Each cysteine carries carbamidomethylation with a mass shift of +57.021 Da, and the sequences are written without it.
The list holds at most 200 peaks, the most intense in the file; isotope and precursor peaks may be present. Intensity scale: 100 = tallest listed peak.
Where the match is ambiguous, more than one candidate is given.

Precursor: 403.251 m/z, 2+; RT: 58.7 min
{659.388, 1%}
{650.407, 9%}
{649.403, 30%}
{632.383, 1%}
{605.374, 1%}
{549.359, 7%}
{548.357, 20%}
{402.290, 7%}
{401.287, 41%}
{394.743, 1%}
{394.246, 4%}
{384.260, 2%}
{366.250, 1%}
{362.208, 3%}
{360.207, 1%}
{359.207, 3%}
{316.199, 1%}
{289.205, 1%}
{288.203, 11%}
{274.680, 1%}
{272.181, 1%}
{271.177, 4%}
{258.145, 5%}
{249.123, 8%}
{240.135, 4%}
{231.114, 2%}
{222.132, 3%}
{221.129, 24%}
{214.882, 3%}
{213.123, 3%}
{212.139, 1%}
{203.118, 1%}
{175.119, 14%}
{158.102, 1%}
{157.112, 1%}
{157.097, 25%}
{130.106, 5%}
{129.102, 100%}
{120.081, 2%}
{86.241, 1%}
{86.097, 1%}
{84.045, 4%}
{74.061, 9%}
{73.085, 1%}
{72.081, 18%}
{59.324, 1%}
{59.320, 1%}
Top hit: GVTFLLR
Match confidence: 0.99
Theoretical neutral mass: 804.4858 Da | Backbone bonds with an ion: 5 of 6 | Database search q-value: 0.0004 | Protein: Alpha-1B-glycoprotein (A1BG, P04217) | Protein positions: 145-151 | Order not fixed by the main ion series: G1-V2
Explained peaks:
72.081,Imm-V
73.085,Imm-V iso1
74.061,Imm-T
86.097,Imm-L/I
120.081,Imm-F
129.102,a2
130.106,a2 iso1
157.097,b2
158.102,b2 iso1
175.119,y1
221.129,TF-CO internal
222.132,TF-CO internal iso1
231.114,TF-H2O internal
240.135,b3-H2O
249.123,TF internal
258.145,b3
271.177,y2-NH3
272.181,y2-NH3 iso1
274.680,y4 2+
288.203,y2
289.205,y2 iso1
316.199,y5-H2O 2+
362.208,TFL internal
384.260,y3-NH3
394.246,prec-H2O 2+
394.743,prec-H2O 2+ iso1
401.287,y3
402.290,y3 iso1
548.357,y4
549.359,y4 iso1
649.403,y5
650.407,y5 iso1

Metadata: The sample is from Homo sapiens. Plasma proteomics of biologic-naive axial spondyloarthritis patients before and during treatment with the TNF inhibitor adalimumab, sampled at baseline, day 3-5, week 2 and week 14. Patients were classified as responders or non-responders by ASAS20 at week 14 to find markers of treatment effect and response. Conditions of this sample: material: depleted plasma; time: baseline; treatment: none (pre-treatment); clinical group: axial spondyloarthritis, responder. Digestion: trypsin. For these measurements the instrument was Q Exactive HF.